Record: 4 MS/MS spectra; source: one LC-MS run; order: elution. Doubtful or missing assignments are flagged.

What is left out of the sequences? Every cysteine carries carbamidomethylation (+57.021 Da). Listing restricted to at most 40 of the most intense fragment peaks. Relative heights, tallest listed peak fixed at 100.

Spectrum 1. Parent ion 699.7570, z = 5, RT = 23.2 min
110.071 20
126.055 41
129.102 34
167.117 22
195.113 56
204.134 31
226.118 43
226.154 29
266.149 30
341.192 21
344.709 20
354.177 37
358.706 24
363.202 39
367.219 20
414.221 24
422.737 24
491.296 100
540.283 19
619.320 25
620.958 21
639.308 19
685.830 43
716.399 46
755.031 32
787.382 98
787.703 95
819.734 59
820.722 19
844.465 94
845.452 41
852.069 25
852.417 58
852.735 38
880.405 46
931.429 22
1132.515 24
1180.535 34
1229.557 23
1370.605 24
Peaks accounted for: 491.296 = b5, 787.382 = y21 3+, 844.465 = b8, 819.734 = y22 3+, 195.113 = internal PP, 685.830 = y12 2+, 226.118 = internal PQ, 363.202 = internal PPPA, 354.177 = internal PQQ, 129.102 = y1-H2O, 755.031 = y20 3+, 204.134 = y2, 266.149 = internal PPA, 226.154 = b2, 619.320 = internal PPAPQQ, 422.737 = b8 2+, 358.706 = b7 2+, 414.221 = b8-NH3 2+, 167.117 = internal PP-CO, 341.192 = y3, 110.071 = immonium H, 540.283 = y5
Proposed sequence: KPPPAPQQPPPPPAPHPQQHPQQHPQN[Deamidated]QAHGK (confidence 0.50); alternatively KPPPAPQQPPPPPAPHPQQHPQQ[Deamidated]HPQNQAHGK (confidence 0.15); alternatively KPPPAPQQPPPPPAPHPQQHPQ[Deamidated]QHPQNQAHGK (confidence 0.10); alternatively KPPPAPQQPPPPPAPHPQQHPQQHPQ[Deamidated]NQAHGK (confidence 0.10); alternatively something unlisted (confidence 0.15)

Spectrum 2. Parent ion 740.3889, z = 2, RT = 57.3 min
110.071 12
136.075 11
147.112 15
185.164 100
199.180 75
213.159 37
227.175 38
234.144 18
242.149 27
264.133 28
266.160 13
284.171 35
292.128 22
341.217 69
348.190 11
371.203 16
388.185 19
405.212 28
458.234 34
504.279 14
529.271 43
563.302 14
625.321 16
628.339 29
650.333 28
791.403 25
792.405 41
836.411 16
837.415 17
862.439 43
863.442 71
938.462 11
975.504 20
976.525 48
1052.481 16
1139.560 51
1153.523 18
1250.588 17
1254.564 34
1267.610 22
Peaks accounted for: 185.164 = a2, 863.442 = y8 isotope, 341.217 = b3, 529.271 = y5, 862.439 = y8, 792.405 = y7 isotope, 213.159 = b2, 284.171 = y2, 458.234 = y4, 628.339 = y6, 264.133 = internal QY-CO, 405.212 = internal IQY, 242.149 = internal IQ, 791.403 = y7, 292.128 = internal QY, 371.203 = y3, 147.112 = y1, 504.279 = b4, 266.160 = y2-H2O, 110.071 = immonium H, 136.075 = immonium Y, 348.190 = internal YLA
Proposed sequence: VIQYLAYVASSHK as its M+1 isotope (confidence 0.90)

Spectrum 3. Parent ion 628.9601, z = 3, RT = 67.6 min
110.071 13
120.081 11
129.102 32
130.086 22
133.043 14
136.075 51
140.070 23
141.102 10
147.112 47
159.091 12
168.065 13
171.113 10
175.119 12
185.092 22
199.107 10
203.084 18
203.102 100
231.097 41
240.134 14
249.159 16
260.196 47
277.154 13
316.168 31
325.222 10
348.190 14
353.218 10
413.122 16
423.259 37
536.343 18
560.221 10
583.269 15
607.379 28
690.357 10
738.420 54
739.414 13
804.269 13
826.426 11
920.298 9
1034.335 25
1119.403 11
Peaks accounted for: 203.102 = a2, 738.420 = y6, 136.075 = immonium Y, 147.112 = y1, 260.196 = y2, 231.097 = b2, 423.259 = y3, 129.102 = y1-H2O, 316.168 = internal IMA, 607.379 = y5, 130.086 = y1-NH3, 536.343 = y4, 203.084 = internal MA, 413.122 = internal CN[Deamidated]H, 249.159 = internal LY-CO, 133.043 = immonium C(cam), 348.190 = internal ALY, 110.071 = immonium H, 277.154 = internal LY, 690.357 = y11 2+
Proposed sequence: TECN[Deamidated]HYNNIMALYLK (confidence 0.80); alternatively TECNHYN[Deamidated]NIMALYLK (confidence 0.10); alternatively TECNHYNN[Deamidated]IMALYLK (confidence 0.05)

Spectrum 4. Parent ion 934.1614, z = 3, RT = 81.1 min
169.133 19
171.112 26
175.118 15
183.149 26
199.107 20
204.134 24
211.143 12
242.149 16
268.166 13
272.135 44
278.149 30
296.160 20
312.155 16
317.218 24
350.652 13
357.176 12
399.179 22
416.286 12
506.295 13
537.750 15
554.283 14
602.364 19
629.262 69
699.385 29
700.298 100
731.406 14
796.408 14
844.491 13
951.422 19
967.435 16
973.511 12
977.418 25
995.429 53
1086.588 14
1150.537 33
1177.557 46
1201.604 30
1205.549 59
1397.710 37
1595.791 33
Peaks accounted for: 700.298 = b7, 629.262 = b6, 272.135 = b2, 278.149 = internal PPT-H2O, 699.385 = y12 2+, 317.218 = y3, 204.134 = y2, 399.179 = b8 2+, 296.160 = internal PPT, 602.364 = y5, 312.155 = internal PVD, 537.750 = b11-H2O 2+, 1086.588 = y20 2+, 731.406 = y6, 554.283 = internal PVDLE, 350.652 = b7 2+, 844.491 = y7, 506.295 = internal PPTPL, 416.286 = y4
Proposed sequence: RN[Deamidated]GQGDAPPTPLPTPVDLELEWVLGK (confidence 0.85); alternatively something unlisted (confidence 0.15)

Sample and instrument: Organism: Homo sapiens. Conditions of this sample: clinical group: histologically normal; time: adult; material: ovary; extract: basic reversed-phase peptide fractionation; method: basic reversed-phase fractionation, LTQ Orbitrap Elite; fraction: 20. Digestion protease: trypsin. Ions fragmented via HCD.